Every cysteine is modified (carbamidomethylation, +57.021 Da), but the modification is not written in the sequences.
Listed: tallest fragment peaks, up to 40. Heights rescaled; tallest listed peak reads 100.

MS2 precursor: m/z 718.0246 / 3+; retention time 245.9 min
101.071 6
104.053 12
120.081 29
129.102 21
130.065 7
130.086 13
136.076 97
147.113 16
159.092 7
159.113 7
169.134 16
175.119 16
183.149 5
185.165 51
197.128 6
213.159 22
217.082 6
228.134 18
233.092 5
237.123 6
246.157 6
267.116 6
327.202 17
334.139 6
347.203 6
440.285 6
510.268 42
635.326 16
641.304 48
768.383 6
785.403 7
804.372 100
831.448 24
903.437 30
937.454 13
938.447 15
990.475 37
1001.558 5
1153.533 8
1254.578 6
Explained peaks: {"175.119": "y1", "246.157": "y2", "347.203": "y3", "510.268": "y4", "641.304": "y5", "804.372": "y6", "903.437": "y7", "990.475": "y8", "1153.533": "y9", "1254.578": "y10", "213.159": "b2", "327.202": "b3", "440.285": "b4", "785.403": "b7", "768.383": "b7-NH3", "185.165": "a2", "217.082": "TD internal", "228.134": "IN internal", "104.053": "M immonium", "136.076": "Y immonium"}
Peptide call: VINLTDEITYSVYMYTAR, 99%
Intensity explained: 70%
Protein match: Dynein axonemal heavy chain 17 (DNAH17, Q9UFH2)
Location: 3703-3720

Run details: This sample is of Homo sapiens origin. Experimental condition: material: ejaculated spermatozoa. Proteolysis: trypsin. The technique used to fragment the peptides was HCD.